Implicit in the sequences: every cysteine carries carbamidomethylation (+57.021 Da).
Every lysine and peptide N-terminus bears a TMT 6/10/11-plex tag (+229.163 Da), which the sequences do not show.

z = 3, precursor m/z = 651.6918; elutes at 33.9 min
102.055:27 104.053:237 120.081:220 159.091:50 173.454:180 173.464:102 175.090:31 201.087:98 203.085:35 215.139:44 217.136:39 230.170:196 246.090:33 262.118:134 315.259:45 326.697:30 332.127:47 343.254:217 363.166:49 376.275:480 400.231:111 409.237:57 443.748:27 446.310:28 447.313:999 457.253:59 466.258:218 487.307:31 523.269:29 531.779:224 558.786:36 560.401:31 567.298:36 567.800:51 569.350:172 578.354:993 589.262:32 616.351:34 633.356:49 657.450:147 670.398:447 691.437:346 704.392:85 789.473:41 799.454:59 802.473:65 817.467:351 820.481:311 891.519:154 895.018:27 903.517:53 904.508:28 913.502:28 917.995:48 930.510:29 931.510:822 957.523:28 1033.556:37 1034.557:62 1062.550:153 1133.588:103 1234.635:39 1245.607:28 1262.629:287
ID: IPETFNMAEIMAK, probability 99%
Taxon: Homo sapiens
Observed mass: 1952.054 Da
Stretches of unproven order: P2-E3
Peak labels: y(2) at 447.31, y(3) at 578.35, b(6) at 931.51, y(1) at 376.28, b(4) at 670.40, b(5) at 817.47, y(4) at 691.44, y(5) at 820.48, b(9) at 1262.63, imm. M at 104.05, imm. F at 120.08, b(1) at 343.25, cleaved tag at 230.17, b(3) at 569.35, y(6) at 891.52, b(7) at 1062.55, int(FN) at 262.12, b(8) at 1133.59, int(AE) at 201.09, y(5)-H2O at 802.47, a(7) at 1034.56, b(5)-H2O at 799.45, a(6) at 903.52, int(TFN) at 363.17, int(MAE) at 332.13, a(1) at 315.26, a(5) at 789.47, a(9) at 1234.64, int(MA) at 203.09, int(NM) at 246.09, int(PETFN) at 589.26, int(MA-CO) at 175.09, b(6)-H2O at 913.50, b(9)-NH3 at 1245.61, imm. E at 102.06
Looks chimeric with: FQQAIDTWEEKIPLAK (4+, m/z 651.88): y(3) at 560.40, b(3) at 633.36, y(4) at 657.45, b(4) at 704.39, b(7) at 1033.56

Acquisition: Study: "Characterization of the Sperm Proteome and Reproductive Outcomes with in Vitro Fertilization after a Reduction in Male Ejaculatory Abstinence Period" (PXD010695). Sample source (organism): Homo sapiens. Sample conditions: material: sperm from semen; clinical group: normal. The sample was digested using trypsin. How were the spectra acquired? On Orbitrap Fusion, using HCD.